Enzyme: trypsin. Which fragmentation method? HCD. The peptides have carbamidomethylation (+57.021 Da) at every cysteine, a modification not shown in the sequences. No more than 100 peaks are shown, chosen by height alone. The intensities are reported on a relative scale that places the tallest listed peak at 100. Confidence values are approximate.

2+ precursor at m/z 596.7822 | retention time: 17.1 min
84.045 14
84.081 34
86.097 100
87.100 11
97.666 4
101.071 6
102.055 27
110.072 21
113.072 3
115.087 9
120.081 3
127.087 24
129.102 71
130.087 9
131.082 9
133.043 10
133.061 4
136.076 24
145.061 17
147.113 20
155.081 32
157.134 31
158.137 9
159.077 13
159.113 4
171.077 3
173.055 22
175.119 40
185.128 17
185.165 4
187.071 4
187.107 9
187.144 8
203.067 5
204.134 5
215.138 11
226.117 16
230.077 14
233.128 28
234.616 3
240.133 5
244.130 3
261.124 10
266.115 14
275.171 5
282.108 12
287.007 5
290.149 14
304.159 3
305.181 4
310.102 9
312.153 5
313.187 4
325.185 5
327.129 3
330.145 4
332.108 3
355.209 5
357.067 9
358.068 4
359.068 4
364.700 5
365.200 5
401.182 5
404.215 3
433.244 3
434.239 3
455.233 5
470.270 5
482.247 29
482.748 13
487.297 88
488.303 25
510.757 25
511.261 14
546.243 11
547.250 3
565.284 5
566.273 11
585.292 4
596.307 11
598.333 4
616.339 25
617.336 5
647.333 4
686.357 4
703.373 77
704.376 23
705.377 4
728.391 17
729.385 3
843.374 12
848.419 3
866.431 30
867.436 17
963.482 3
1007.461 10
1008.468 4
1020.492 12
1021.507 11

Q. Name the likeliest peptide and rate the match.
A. (carb)-EGPYSEPSKR [0.99]

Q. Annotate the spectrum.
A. imm E-H2O at 84.045, imm K-NH3 at 84.081, imm E at 102.055, imm Y at 136.076, a1 at 145.061, b1 at 173.055, y1 at 175.119, b2 at 230.077, PSK internal at 313.187, b3 at 327.129, y4-NH3 at 470.270, y8++ at 482.247, y8++ M+1 at 482.748, y4 at 487.297, y4 M+1 at 488.303, y9++ at 510.757, y9++ M+1 at 511.261, y5 at 616.339, y6 at 703.373, y6 M+1 at 704.376, y6 M+2 at 705.377, y7-H2O at 848.419, y7 at 866.431, y7 M+1 at 867.436, y8 at 963.482

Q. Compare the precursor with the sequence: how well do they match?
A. The calculated m/z is 596.7833, so the error is -1.8 ppm.

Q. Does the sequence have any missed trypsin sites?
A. 1 (after K9).

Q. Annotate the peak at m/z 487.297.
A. The ion y4 accounts for m/z 487.297: the last 4 residues (PSKR), charge 1+.

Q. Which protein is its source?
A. PALM2-AKAP2 fusion protein (PALM2AKAP2, Q9Y2D5), residues 646 to 655.